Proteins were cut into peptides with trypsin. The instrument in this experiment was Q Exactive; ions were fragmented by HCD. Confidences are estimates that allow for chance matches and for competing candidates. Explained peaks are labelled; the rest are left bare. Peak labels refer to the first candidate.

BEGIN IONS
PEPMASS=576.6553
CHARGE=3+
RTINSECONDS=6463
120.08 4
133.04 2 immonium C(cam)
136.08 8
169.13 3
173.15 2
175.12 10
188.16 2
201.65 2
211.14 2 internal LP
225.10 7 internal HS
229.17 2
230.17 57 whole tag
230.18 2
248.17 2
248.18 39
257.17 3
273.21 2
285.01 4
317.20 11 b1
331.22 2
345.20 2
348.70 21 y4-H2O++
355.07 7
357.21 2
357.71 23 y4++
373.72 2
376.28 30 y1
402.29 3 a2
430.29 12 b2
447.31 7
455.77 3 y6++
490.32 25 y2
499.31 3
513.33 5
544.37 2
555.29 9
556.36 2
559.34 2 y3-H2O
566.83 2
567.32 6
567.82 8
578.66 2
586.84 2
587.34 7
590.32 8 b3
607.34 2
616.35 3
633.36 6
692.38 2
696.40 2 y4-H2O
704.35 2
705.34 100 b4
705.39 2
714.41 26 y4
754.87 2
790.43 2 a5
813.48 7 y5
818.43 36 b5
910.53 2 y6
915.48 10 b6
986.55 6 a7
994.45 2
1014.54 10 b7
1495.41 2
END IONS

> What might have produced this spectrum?
(tmt)-SIC(cam)DLPVHSNK(tmt)
Match probability: 99%
Could also be: n/a

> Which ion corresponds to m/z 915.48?
That's b6 at m/z 915.48, in other words the first 6 residues (SICDLP), charge 1+.